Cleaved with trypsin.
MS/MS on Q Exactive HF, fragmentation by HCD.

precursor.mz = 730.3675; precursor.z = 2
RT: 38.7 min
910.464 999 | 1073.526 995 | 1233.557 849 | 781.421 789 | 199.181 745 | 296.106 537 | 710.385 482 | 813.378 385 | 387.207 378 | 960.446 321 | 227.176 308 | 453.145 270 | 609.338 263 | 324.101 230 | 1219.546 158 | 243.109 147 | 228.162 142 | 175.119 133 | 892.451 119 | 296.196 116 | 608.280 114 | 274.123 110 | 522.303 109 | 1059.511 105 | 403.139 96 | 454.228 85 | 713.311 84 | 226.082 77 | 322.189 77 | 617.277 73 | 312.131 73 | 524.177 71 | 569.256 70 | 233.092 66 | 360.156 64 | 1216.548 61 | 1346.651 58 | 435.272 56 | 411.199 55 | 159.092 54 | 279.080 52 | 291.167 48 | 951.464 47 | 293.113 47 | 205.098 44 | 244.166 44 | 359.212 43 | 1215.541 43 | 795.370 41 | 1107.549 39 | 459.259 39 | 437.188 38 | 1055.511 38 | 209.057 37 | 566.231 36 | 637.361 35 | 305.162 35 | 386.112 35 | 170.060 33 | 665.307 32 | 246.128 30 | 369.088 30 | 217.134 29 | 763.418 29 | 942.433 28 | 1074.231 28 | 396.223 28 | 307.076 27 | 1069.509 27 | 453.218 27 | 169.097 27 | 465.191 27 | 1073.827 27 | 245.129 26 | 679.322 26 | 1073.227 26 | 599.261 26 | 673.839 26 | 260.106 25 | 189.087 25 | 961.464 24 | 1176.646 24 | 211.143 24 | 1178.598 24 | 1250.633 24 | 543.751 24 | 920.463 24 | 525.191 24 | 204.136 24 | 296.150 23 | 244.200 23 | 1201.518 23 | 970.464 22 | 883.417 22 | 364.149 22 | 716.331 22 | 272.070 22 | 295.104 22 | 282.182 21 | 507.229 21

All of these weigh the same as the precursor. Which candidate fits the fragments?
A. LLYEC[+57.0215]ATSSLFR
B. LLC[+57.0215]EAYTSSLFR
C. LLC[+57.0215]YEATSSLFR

Option: C; peptide: LLC[+57.0215]YEATSSLFR. Matched b and y ions by option: 12 for A, 12 for B and 14 for C.

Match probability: 0.99
Assignments: 175.119 y1, 322.189 y2, 435.272 y3, 522.303 y4, 609.338 y5, 710.385 y6, 781.421 y7, 910.464 y8, 1073.526 y9, 1233.557 y10, 617.277 y10++, 1346.651 y11, 227.176 b2, 387.207 b3, 305.162 y2-NH3, 763.418 y7-H2O, 892.451 y8-H2O, 1055.511 y9-H2O, 1215.541 y10-H2O, 608.280 y10-H2O++, 665.307 y11-NH3++, 199.181 a2, 359.212 a3, 189.087 internal TS, 246.128 internal LC[+57.0215]-CO, 274.123 internal LC[+57.0215], 293.113 internal YE, 296.106 internal C[+57.0215]Y-CO, 324.101 internal C[+57.0215]Y, 364.149 internal YEA, 437.188 internal LC[+57.0215]Y, 453.145 internal C[+57.0215]YE, 524.177 internal C[+57.0215]YEA, 566.231 internal LC[+57.0215]YE, 1216.548 y10-H2O isotope